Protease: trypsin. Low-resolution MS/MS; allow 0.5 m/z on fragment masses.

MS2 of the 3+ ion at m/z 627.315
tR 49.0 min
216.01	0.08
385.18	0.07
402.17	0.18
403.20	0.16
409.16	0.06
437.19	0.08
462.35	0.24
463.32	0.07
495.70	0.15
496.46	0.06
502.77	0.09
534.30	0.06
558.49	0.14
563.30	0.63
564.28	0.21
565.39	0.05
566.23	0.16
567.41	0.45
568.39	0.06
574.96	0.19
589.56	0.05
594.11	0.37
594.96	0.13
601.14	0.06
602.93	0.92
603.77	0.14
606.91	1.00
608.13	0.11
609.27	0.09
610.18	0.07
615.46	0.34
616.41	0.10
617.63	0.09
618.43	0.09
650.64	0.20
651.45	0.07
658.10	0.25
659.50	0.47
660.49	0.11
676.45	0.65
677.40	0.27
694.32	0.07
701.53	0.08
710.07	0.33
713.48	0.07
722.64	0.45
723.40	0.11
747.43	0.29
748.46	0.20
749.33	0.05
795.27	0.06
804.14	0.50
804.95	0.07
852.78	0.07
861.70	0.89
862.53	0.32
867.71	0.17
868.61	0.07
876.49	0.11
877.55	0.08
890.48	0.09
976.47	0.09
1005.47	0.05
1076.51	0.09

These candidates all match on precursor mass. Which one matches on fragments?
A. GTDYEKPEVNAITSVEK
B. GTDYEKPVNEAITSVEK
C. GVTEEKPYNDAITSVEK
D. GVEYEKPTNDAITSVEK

Option: B; peptide: GTDYEKPVNEAITSVEK.

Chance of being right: 99%
Assignments:
  409.16 a4
  437.19 b4
  462.35 y4
  463.32 y4 13C
  495.70 y9++
  502.77 b9++
  558.49 b10-H2O++
  563.30 y5
  564.28 y5 13C
  566.23 b5
  567.41 b10++
  574.96 y15+++
  594.11 y11++
  602.93 b11++
  658.10 y12++
  659.50 b12++
  676.45 y6
  677.40 y6 13C
  694.32 b6
  710.07 b13++
  713.48 y13-H2O++
  722.64 y13++
  747.43 y7
  804.14 y14++
  861.70 y15++
  867.71 b16++
  876.49 y8
  890.48 b8